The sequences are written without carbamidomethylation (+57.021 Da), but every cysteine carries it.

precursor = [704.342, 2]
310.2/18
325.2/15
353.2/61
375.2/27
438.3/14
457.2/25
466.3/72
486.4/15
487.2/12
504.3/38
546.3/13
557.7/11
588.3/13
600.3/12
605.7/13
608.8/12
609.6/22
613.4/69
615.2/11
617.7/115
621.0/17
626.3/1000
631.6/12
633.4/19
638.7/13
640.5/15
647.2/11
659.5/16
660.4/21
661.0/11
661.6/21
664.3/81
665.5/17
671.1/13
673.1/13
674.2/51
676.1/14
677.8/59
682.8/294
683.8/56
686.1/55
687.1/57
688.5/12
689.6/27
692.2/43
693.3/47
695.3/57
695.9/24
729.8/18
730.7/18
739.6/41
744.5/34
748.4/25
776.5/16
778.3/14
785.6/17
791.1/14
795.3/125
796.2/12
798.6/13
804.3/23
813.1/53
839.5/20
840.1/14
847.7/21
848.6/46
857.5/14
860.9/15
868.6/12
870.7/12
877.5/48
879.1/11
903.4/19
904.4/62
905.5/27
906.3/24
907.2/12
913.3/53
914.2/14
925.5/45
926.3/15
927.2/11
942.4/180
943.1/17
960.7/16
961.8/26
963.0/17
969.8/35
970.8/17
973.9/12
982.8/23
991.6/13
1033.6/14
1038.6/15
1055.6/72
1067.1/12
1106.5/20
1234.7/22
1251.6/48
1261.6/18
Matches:
1) [Carbamyl]-LPVIFMCENNK, strong
PTMs: carbamylation on the N-terminus
Calculated monoisotopic mass: 1406.6686 Da
Explained intensity: 50%
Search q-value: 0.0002
Source protein: 2-oxoisovalerate dehydrogenase subunit alpha (bfmBAA, P37940)
Species: Bacillus subtilis
Peak labels: 353.2: b3; 375.2: y3; 466.3: b4; 504.3: y4; 613.4: b5; 617.7: y10-H2O(2+) or y10-NH3(2+); 626.3: y10(2+); 664.3: y5; 665.5: y5 isotope; 744.5: b6; 795.3: y6; 796.2: y6 isotope; 904.4: b7; 905.5: b7 isotope; 942.4: y7; 1055.6: y8; 1234.7: y10-NH3; 1251.6: y10

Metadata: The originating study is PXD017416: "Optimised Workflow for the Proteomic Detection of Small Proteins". The sample comes from Bacillus subtilis subsp. subtilis str. 168. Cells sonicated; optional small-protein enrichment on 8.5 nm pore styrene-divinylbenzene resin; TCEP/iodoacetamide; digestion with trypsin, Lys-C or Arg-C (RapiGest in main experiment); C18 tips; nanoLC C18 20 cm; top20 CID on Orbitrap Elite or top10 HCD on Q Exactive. Recorded for this sample: strain: 168 trp+; material: cells; extract: Lys-C digest; method: LTQ Orbitrap Elite, CID. Digestion: trypsin. Precursors were fragmented using CID. Expect fragment mass errors of up to 0.5 m/z.